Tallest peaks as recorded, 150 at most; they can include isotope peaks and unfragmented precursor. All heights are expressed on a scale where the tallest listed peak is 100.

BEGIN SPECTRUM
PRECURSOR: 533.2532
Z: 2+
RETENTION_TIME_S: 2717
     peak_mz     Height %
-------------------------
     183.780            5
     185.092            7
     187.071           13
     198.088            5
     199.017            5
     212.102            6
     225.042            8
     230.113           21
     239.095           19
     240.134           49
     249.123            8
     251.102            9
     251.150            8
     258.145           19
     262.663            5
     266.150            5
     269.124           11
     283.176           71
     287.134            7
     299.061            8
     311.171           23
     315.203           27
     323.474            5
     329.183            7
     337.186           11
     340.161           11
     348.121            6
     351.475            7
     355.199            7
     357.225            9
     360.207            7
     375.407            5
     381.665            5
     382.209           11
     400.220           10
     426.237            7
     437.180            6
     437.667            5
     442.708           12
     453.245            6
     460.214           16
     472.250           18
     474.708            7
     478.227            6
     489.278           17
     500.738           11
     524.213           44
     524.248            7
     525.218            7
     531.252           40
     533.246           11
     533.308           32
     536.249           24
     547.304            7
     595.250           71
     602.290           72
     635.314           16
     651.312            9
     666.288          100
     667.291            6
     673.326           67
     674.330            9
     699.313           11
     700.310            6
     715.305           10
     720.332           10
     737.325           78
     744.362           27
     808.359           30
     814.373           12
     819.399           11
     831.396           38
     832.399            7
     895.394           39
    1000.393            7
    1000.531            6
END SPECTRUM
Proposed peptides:
1) GLSAAAASM(+15.99)DR | 0.99
PTMs: oxidation on M9
Molecular formula: C41H72N14O17S
Precursor error: -0.2 ppm
Intensity explained: 60%
Bond coverage: 7 of 10
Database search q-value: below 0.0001
Order taken from the database: G1-L2, M9-R11
Marked peaks:
- internal-SAA-H2O, 212.102
- internal-SAA, 230.113
- b3-H2O+, 240.134
- b3+, 258.145
- b4-H2O+, 311.171
- b4+, 329.183
- b5-H2O+, 382.209
- b5+, 400.220
- y3+, 437.180
- b6-H2O+, 453.245
- y4-CH4SO+, 460.214
- y4+, 524.213
- precursor-H2O++, 524.248
- y4+ 13C, 525.218
- y5-CH4SO+, 531.252
- y5+, 595.250
- y6-CH4SO+, 602.290
- y6+, 666.288
- y6+ 13C, 667.291
- y7-CH4SO+, 673.326
- y7-CH4SO+ 13C, 674.330
- y7+, 737.325
- y8-CH4SO+, 744.362
- y8+, 808.359
- y9-CH4SO+, 831.396
- y9-CH4SO+ 13C, 832.399
- y9+, 895.394

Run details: Biological source: Chlorobaculum tepidum TLS. Sample conditions: material: whole cell lysate; time: 40 hours post incubation. Digestion: trypsin. The fragmentation method was HCD.